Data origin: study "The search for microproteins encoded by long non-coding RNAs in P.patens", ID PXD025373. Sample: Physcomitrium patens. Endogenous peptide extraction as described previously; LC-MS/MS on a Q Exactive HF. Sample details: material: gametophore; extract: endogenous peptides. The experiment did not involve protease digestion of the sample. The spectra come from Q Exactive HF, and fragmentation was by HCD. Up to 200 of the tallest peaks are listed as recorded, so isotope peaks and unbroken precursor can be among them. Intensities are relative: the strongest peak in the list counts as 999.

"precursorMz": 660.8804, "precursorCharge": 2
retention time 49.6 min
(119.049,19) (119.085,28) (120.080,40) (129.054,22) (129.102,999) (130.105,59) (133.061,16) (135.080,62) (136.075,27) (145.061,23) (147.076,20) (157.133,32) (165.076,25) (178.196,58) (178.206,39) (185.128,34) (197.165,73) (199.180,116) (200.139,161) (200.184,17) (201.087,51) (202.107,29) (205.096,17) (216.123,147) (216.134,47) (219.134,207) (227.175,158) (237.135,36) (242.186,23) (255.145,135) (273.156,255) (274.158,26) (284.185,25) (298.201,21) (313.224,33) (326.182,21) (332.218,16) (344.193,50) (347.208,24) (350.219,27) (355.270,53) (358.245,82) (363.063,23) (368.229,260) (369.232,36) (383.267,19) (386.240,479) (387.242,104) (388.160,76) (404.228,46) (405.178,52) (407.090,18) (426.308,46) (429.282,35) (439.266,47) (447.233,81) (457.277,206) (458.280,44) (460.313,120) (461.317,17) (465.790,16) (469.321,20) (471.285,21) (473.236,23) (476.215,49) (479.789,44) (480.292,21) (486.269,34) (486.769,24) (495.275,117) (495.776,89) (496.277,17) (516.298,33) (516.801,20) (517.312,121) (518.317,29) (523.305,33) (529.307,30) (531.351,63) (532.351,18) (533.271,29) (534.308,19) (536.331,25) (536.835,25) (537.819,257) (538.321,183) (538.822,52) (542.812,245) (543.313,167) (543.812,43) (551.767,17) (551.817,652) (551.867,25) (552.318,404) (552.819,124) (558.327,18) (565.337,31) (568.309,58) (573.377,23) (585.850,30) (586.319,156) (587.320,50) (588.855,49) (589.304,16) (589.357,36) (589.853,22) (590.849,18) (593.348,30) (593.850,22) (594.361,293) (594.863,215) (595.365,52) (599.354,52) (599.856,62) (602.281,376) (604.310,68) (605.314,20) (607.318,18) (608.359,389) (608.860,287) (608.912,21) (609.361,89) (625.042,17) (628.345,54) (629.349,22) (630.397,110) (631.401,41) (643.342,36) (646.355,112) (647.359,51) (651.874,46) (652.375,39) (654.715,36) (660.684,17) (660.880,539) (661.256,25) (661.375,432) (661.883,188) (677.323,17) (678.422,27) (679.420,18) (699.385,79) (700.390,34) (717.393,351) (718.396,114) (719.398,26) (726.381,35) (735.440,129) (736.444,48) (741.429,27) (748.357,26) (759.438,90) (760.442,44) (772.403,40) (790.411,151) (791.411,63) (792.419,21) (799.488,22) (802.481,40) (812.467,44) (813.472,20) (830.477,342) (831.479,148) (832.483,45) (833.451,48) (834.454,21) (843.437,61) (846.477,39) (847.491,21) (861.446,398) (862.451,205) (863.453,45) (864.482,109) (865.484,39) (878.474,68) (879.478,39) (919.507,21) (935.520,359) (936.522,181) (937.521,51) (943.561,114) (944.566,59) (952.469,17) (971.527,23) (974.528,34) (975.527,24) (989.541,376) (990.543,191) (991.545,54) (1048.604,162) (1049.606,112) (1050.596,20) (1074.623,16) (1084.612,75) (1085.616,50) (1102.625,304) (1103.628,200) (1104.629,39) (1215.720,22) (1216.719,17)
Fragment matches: 219.134: y2 +IS, 332.218: y3 +I, 460.313: y4 +K, 531.351: y5 +A, 678.422: y6 +F, 735.440: y7 +G, 864.482: y8 +E, 935.520: y9 +A, 1048.604: y10 +I, 588.855: y11^2 +K, 145.061: b2 +GS, 273.156: b3 +K, 386.240: b4 +I, 457.277: b5 +A, 586.319: b6 +E, 643.342: b7 +G, 790.411: b8 +F, 861.446: b9 +A, 989.541: b10 +K, 495.275: b10^2, 1102.625: b11 +I, 551.817: b11^2, 1215.720: b12 +I, 608.359: b12^2, 846.477: y8-18, 255.145: b3-18, 439.266: b5-18, 568.309: b6-18, 772.403: b8-18, 843.437: b9-18, 971.527: b10-18, 486.269: b10-18^2, 1084.612: b11-18, 542.812: b11-18^2, 599.354: b12-18^2, 358.245: a4, 429.282: a5, 558.327: a6, 833.451: a9, 651.874: precursor-18^2, 660.880: precursor^2, 157.133: internal IA-28, 185.128: internal IA, 199.180: internal II-28, 200.139: internal AK, 201.087: internal AE, 205.096: internal GF, 216.134: internal SK, 227.175: internal II, 242.186: internal KI, 313.224: internal KIA, 347.208: internal FAK, 355.270: internal KII, 404.228: internal GFAK, 405.178: internal AEGF, 426.308: internal AKII, 120.080: immonium F, 200.184: internal II-28 M+1, 274.158: b3 M+1, 387.242: b4 M+1, 458.280: b5 M+1, 461.317: y4 M+1, 486.769: b10-18^2 M+1, 495.776: b10^2 M+1, 496.277: b10^2 M+2, 532.351: y5 M+1, 543.313: b11-18^2 M+1, 543.812: b11-18^2 M+2, 552.318: b11^2 M+1, 552.819: b11^2 M+2, 587.320: b6 M+1, 589.357: y11^2 M+1, 589.853: y11^2 M+2, 599.856: b12-18^2 M+1, 608.860: b12^2 M+1, 609.361: b12^2 M+2, 652.375: precursor-18^2 M+1, 661.375: precursor^2 M+1, 661.883: precursor^2 M+2, 679.420: y6 M+1, 736.444: y7 M+1, 791.411: b8 M+1, 792.419: b8 M+2, 834.454: a9 M+1, 862.451: b9 M+1, 863.453: b9 M+2, 865.484: y8 M+1, 936.522: y9 M+1, 937.521: y9 M+2, 990.543: b10 M+1, 991.545: b10 M+2, 1049.606: y10 M+1, 1085.616: b11-18 M+1, 1103.628: b11 M+1, 1104.629: b11 M+2, 1216.719: b12 M+1
Interpretation: GSKIAEGFAKIIS (prob. 99%)
Theoretical neutral mass: 1319.7449 Da
Precursor error: +1.0 ppm
Matched intensity: 61%
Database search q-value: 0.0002
Neutral mass: 1319.746 Da
Residues whose order the peaks leave open: G1-S2